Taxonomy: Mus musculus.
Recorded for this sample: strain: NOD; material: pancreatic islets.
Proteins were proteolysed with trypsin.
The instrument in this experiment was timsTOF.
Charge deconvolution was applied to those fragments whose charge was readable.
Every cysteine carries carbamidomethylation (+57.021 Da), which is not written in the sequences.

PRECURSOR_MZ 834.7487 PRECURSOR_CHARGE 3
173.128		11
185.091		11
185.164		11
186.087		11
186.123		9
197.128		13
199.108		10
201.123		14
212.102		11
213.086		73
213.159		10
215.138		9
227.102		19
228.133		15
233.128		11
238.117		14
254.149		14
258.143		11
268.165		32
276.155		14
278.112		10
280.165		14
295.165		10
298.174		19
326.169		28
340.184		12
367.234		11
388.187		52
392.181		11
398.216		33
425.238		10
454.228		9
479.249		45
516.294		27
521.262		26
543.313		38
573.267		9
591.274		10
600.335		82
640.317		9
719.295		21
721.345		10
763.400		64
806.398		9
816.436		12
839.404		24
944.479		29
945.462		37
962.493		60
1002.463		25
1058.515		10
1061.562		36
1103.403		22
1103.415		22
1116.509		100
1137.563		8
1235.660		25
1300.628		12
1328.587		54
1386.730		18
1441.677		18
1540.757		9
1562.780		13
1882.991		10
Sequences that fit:
1. FIHPATGDYNPDLVQAYGPGLEK	near certain
Formula: C115H168N28O35 | Calculated mass: 2501.2227 Da | Mass error: +0.6 ppm | Source protein: Filamin-B (Flnb, Q80X90) | Position in protein: 635-657 | Taxon: Mus musculus | Residues whose order the peaks leave open: F1-H3, P4-D8, P11-D12, Q15-A16, P19-L21, E22-K23
Ions assigned: 276.155 = y2 +EK; 543.313 = y5 +PGL; 600.335 = y6 +G; 763.400 = y7 +Y; 962.493 = y9 +QA; 1061.562 = y10 +V; 1386.730 = y13 +PDL; 398.216 = b3 +FIH; 839.404 = b8; 1002.463 = b9 +Y; 1116.509 = b10 +N; 1328.587 = b12 +PD; 1441.677 = b13 +L; 721.345 = b13++; 1540.757 = b14 +V; 258.143 = y2-H2O; 944.479 = y9-H2O; 945.462 = y9-NH3; 185.091 = internal PD-CO; 185.164 = internal LV-CO; 212.102 = internal NP; 213.086 = internal PD; 213.159 = internal LV; 228.133 = internal VQ; 268.165 = internal PGL; 278.112 = internal YN; 326.169 = internal PDL; 425.238 = internal PDLV